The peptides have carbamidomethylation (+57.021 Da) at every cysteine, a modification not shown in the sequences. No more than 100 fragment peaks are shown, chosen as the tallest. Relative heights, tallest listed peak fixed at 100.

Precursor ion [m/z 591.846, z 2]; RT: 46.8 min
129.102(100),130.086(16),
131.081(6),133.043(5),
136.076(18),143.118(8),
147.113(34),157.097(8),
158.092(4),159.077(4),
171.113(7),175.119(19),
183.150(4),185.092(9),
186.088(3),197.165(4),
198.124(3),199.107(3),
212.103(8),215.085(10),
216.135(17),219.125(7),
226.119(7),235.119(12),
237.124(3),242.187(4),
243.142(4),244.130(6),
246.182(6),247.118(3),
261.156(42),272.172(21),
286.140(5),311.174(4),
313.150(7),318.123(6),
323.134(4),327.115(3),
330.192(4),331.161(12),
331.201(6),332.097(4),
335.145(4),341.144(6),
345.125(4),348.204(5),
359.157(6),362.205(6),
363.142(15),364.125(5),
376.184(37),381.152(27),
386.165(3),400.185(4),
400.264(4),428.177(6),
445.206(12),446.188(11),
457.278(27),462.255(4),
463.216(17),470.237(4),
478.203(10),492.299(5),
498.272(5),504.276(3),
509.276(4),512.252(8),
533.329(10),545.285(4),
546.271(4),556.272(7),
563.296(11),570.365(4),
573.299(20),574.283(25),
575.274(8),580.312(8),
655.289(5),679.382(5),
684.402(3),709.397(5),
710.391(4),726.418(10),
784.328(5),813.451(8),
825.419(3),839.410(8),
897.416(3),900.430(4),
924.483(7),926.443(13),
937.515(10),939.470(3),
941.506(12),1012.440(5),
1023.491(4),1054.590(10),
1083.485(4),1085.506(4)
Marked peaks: 147.11 is y1 +K, 246.18 is y2 +V, 457.28 is y4 +PN, 570.37 is y5 +L, 684.40 is y6 +N, 813.45 is y7 +E, 941.51 is y8 +Q, 1054.59 is y9 +L, 242.19 is b2 +KL, 726.42 is b6, 937.52 is b8 +PN, 129.10 is y1-H2O, 130.09 is y1-NH3, 924.48 is y8-NH3, 462.26 is y8-H2O(2+), 709.40 is b6-NH3
Best hit: KLQENLPNVK
Posterior probability: 0.99
Monoisotopic mass: 1181.6768 Da; Intensity explained: 27%; Bonds covered: 8 of 9; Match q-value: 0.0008; Measured neutral mass: 1181.677 Da

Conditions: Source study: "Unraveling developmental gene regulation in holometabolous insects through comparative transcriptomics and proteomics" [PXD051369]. The sample derives from Bombyx mori. Conditions of this sample: material: whole animal; time: egg, freshly laid (white); stage: egg. enzyme=trypsin. Fragmentation by HCD; spectra measured on Orbitrap Exploris 480.